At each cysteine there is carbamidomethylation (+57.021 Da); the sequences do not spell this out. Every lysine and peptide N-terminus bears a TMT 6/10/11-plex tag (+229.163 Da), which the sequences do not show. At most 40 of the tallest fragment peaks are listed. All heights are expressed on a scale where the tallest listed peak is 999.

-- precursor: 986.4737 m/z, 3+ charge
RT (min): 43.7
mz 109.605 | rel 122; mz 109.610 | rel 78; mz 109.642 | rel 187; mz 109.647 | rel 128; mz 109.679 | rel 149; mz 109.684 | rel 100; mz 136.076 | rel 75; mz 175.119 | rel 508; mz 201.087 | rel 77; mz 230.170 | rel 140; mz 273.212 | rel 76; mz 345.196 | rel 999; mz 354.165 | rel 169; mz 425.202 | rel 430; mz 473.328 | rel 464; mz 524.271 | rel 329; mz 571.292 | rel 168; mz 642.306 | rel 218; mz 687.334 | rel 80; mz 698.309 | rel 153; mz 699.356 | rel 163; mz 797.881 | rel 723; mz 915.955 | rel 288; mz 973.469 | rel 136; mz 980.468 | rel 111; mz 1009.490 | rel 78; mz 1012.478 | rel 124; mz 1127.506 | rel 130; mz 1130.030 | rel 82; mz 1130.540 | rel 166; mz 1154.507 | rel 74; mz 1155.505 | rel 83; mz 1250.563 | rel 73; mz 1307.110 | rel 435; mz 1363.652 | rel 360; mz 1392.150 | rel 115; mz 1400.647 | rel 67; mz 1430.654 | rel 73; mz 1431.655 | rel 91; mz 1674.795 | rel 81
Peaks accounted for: 175.119 y1 +R, 698.309 y6, 1363.652 y11, 1674.795 y14 +PVD, 915.955 y15++ +R, 973.469 y16++ +D, 1130.030 y19++ +PSE, 1307.110 y22++ +PEQ, 345.196 b1 +D, 571.292 b3 +PE, 699.356 b4 +Q, 1012.478 b7 +PSE, 1127.506 b8 +D, 642.306 b9++ +R, 797.881 b12++ +PVD, 1009.490 b15++ +YLF, 1392.150 b22++, 980.468 parent-H2O+++, 136.076 immonium Y, 230.170 intact tag, 1130.540 y19++ isotope
Leading candidate: DPEQPSEDRPVDYLFIESTYGDR (90%)
Elemental formula: C127[13C]4H194N31[15N]O46; Theoretical neutral mass: 2956.3930 Da; Mass error: +2.1 ppm; Bonds covered: 10 of 22; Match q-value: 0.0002; Protein's organism: Oceanidesulfovibrio marinus; Precursor neutral mass: 2956.399 Da; Residues the ladder does not order: P2-E3, P5-E7, P10-D12, Y13-F15, I16-E17, S18-D22

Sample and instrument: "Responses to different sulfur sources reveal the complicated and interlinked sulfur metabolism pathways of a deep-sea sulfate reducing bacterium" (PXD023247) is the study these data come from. Species: Oceanidesulfovibrio marinus. Enzymatic digestion was performed using trypsin. MS2 spectra: HCD, acquired on Q Exactive Plus.